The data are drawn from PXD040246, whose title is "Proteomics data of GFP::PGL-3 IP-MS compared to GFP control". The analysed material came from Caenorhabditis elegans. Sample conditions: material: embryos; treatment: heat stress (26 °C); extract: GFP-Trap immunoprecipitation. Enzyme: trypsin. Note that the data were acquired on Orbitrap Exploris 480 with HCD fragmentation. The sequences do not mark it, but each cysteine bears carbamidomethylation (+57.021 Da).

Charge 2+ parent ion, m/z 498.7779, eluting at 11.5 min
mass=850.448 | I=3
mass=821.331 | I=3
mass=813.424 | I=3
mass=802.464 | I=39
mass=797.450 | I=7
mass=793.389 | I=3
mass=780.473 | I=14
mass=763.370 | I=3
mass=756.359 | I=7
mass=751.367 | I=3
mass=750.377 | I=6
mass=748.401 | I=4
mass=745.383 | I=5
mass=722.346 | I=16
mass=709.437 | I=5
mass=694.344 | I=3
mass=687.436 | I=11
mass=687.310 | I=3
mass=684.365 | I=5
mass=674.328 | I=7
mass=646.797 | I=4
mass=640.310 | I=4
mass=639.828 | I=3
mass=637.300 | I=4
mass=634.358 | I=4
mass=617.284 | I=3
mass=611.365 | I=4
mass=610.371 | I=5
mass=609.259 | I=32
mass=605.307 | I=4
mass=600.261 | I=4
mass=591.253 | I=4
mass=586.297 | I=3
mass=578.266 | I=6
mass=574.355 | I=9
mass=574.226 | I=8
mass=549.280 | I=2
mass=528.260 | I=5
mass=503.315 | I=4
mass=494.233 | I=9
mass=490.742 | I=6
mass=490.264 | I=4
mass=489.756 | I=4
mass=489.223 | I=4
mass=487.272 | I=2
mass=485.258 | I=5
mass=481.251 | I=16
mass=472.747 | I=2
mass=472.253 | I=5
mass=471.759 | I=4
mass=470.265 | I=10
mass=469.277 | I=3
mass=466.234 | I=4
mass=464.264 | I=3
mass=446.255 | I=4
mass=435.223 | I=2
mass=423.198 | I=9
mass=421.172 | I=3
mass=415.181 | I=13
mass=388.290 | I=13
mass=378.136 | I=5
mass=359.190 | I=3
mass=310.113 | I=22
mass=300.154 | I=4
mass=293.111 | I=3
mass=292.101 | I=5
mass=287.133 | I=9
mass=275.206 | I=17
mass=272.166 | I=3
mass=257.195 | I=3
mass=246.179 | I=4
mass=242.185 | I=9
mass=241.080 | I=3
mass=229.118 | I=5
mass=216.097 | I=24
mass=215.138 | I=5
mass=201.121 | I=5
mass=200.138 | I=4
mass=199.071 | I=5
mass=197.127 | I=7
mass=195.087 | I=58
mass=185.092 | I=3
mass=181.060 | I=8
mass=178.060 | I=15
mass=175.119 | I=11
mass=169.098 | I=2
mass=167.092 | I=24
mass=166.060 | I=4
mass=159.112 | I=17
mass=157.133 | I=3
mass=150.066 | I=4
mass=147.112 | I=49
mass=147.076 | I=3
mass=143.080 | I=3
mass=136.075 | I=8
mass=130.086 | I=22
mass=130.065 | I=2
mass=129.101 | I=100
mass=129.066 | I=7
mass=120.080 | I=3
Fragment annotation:
y1-H2O+	129.101
y1-NH3+	130.086
y1+	147.112
a2+	167.092
b2+	195.087
int(DL-CO)	201.121
int(DL)	229.118
int(IK)	242.185
y2-H2O+	257.195
y2+	275.206
b3-H2O+	292.101
int(DLA)	300.154
b3+	310.113
y3+	388.290
int(DLAD)	415.181
b4+	423.198
y8++	470.265
prec-NH3++	490.264
b5+	494.233
y4+	503.315
y5+	574.355
b6-H2O+	591.253
b6+	609.259
y6+	687.436
a7+	694.344
b7+	722.346
y7+	802.464
Candidate: GHDLADIKK
Posterior probability: 99%
Also possible: none
Modifications: none; Calculated monoisotopic mass: 995.5400 Da; Mass error: +1.3 ppm; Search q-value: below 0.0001; Protein: Methionine--tRNA ligase, cytoplasmic (mars-1, Q20970); Protein's organism: Caenorhabditis elegans; Measured neutral mass: 995.541 Da